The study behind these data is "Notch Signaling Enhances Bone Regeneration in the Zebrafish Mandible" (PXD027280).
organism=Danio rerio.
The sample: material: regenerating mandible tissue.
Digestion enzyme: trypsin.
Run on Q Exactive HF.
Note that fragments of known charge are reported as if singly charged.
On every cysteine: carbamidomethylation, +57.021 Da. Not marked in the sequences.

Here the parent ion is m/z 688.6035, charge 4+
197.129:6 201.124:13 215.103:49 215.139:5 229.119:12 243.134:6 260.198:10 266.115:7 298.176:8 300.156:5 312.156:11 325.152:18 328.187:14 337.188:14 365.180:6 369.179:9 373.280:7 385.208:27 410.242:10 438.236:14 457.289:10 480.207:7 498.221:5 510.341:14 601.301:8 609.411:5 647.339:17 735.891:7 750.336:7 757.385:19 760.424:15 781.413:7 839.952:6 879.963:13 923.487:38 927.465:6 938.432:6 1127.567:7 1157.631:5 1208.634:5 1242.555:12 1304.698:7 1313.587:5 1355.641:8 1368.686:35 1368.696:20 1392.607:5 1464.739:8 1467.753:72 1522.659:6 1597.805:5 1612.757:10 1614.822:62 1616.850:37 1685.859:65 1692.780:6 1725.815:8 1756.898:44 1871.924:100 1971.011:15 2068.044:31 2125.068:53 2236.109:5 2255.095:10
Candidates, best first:
  DVLGIEGPVDAAFVCED(-h2o)HHVVHIIK, probability 65%
  DVLGIEGPVDAAFVCE(-h2o)DHHVVHIIK, probability 20%
Same sequence; the site is what is uncertain.
From protein: Hemopexin (hpx, Q6PHG2)
Protein positions: 347-371
Species: Danio rerio
Neutral mass: 2750.385 Da
What each peak is, assuming the first:
- 260.198: y2
- 373.280: y3
- 510.341: y4
- 609.411: y5
- 1368.686: y11
- 1467.753: y12
- 1614.822: y13
- 1685.859: y14
- 1756.898: y15
- 1871.924: y16
- 1971.011: y17
- 2068.044: y18
- 2125.068: y19
- 1127.567: y20^2
- 215.103: b2
- 328.187: b3
- 385.208: b4
- 781.413: b8
- 1597.805: y13-NH3
- 927.465: y16-H2O^2
- 2236.109: y20-H2O
- 197.129: int(PV)
- 215.139: int(IE-CO)
- 243.134: int(IE)
- 300.156: int(GIE)
- 312.156: int(PVD)
- 369.179: int(GPVD)
- 601.301: int(PVDAAF)